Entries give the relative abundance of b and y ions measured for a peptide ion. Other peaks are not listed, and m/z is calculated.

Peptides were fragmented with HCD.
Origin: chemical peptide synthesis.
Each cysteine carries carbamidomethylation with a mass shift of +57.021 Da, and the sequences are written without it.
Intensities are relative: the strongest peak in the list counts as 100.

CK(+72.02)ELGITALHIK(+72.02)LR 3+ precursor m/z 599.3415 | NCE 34
175.119	19	y1
288.203	11	y2
301.205	1	y4++
369.735	39	y5++
426.277	13	y6++
461.795	10	y7++
488.319	38	y3
512.319	36	y8++
568.861	9	y9++
597.372	51	y10++
601.403	65	y4
653.914	35	y11++
660.302	6	b5
718.435	30	y12++
738.462	100	y5
818.493	6	y13++
851.546	42	y6
922.583	37	y7
1023.631	63	y8
1136.715	4	y9
1193.736	17	y10
1306.821	3	y11

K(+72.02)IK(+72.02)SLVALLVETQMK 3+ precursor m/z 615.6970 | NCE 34
147.113	13	y1
278.153	20	y2
314.207	13	b2
368.189	3	y6++
406.212	9	y3
407.258	30	b6++
442.776	10	b7++
507.260	37	y4
514.324	25	b3
601.356	13	b4
636.302	59	y5
714.440	29	b5
735.371	100	y6
766.442	5	y13++
813.508	33	b6
848.455	51	y7
884.545	51	b7
961.539	10	y8
997.629	11	b8
1032.576	8	y9

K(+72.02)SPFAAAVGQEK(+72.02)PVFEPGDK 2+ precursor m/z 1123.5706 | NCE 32
147.113	7	y1
262.140	6	y2
288.155	6	b2
385.208	17	b3
416.214	100	y4
532.277	14	b4
545.257	28	y5
603.314	17	b5
609.306	4	y10++
674.351	18	b6
679.851	7	b12++
692.325	30	y6
728.378	9	b13++
745.388	21	b7
751.380	2	y13++
777.912	4	b14++
791.393	2	y7
888.446	62	y8
931.470	2	y17++
1029.536	14	b10
1088.562	31	y9
1158.579	2	b11
1217.605	12	y10
1345.663	19	y11
1402.685	64	y12
1501.753	4	y13
1554.816	3	b14
1572.790	5	y14
1643.828	19	y15
1701.885	2	b15
1714.865	4	y16
1830.927	3	b16
1958.986	1	y18

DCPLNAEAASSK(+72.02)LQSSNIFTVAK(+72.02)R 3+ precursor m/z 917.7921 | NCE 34
175.119	46	y1
375.235	17	y2
446.272	44	y3
545.341	19	y4
646.388	52	y5
793.457	100	y6
906.541	25	y7
976.526	9	y17++
1020.584	31	y8
1107.616	33	y9
1194.648	67	y10
1322.706	51	y11
1435.790	23	y12

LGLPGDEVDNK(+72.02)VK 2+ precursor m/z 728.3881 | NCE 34
147.113	19	y1
171.113	10	b2
246.181	7	y2
284.197	4	b3
381.250	1	b4
446.297	5	y3
560.340	20	y4
586.793	100	y10++
643.335	3	y11++
675.367	22	y5
774.436	20	y6
903.478	14	y7
1018.505	18	y8
1075.527	50	y9
1172.579	49	y10
1342.685	1	y12

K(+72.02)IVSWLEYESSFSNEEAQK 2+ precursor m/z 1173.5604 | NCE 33
147.113	9	y1
275.171	10	y2
314.207	100	b2
346.208	17	y3
413.276	49	b3
475.251	16	y4
500.308	12	b4
604.294	12	y5
686.387	6	b5
718.337	18	y6
805.369	43	y7
928.514	6	b7
952.437	24	y8
1039.469	24	y9
1126.501	58	y10
1255.544	31	y11
1418.607	44	y12
1547.650	40	y13
1660.734	30	y14
1846.813	15	y15
1933.845	16	y16

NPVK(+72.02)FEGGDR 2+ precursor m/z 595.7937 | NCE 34
175.119	44	y1
212.103	13	b2
290.146	2	y2
311.171	19	b3
347.167	3	y3
394.203	1	b6++
404.189	27	y4
440.712	4	y7++
490.246	2	y8++
511.287	5	b4
533.231	33	y5
538.772	20	y9++
680.300	80	y6
787.398	1	b6
880.416	100	y7
979.484	28	y8
1076.537	3	y9

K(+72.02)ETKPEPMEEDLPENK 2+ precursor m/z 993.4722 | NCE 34
147.113	17	y1
261.156	58	y2
330.166	39	b2
431.214	53	b3
487.251	100	y4
600.335	36	y5
1201.541	19	y10
1386.609	16	b11
1427.636	30	y12
1499.693	11	b12

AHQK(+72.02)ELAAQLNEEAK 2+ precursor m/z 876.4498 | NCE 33
147.113	13	y1
209.103	100	b2
218.150	18	y2
337.162	47	b3
347.193	8	y3
425.725	4	b7++
461.243	5	b8++
476.235	13	y4
525.272	2	b9++
537.278	19	b4
590.278	19	y5
666.321	23	b5
703.357	20	b12++
703.362	20	y6
708.372	3	y12++
772.402	2	y13++
779.405	16	b6
831.421	11	y7
840.931	11	y14++
850.442	22	b7
902.458	28	y8
921.479	14	b8
973.495	26	y9
1049.537	11	b9
1086.579	21	y10
1162.621	5	b10
1215.622	21	y11
1276.664	2	b11
1405.707	3	b12
1415.738	20	y12
1534.750	3	b13
1543.796	11	y13

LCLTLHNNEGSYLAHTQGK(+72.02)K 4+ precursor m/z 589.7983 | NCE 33
147.113	50	y1
347.229	22	y2
385.711	56	y6++
387.206	11	b3
404.250	33	y3
421.223	22	y11+++
421.230	22	y7++
477.772	23	y8++
532.309	27	y4
576.777	4	b10++
585.952	75	y15+++
602.820	9	y10++
623.646	14	y16+++
631.330	37	y11++
633.357	95	y5
657.329	41	y17+++
670.655	13	b18+++
695.024	75	y18+++
695.852	9	y12++
752.873	16	y13++
770.416	90	y6
809.895	50	y14++
841.453	100	y7
878.424	70	y15++
934.966	17	y16++
954.537	29	y8
976.968	17	b17++
985.490	14	y17++
1117.600	13	y9
1204.632	10	y10
1261.654	19	y11
1390.696	6	y12
1504.739	5	y13
1618.782	6	y14

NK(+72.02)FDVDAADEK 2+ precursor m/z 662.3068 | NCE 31
147.113	22	y1
276.155	21	y2
315.166	100	b2
391.182	23	y3
431.693	2	y8++
431.701	2	b7++
462.235	28	b3
505.227	5	y9++
533.257	23	y5
577.262	4	b4
589.254	1	b10++
648.284	26	y6
676.330	2	b5
747.352	29	y7
791.357	2	b6
862.379	59	y8
862.394	59	b7
933.431	1	b8
1009.447	82	y9
1209.563	2	y10

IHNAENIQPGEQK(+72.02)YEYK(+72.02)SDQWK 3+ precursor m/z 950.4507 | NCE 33
147.113	50	y1
251.150	31	b2
333.192	27	y2
365.193	18	b3
461.251	19	y3
576.278	20	y4
663.310	56	y5
679.316	82	b6
792.400	47	b7
863.426	38	y6
920.458	100	b8
965.447	31	y14++
1155.532	50	y8
1318.595	42	y9
1518.711	24	y10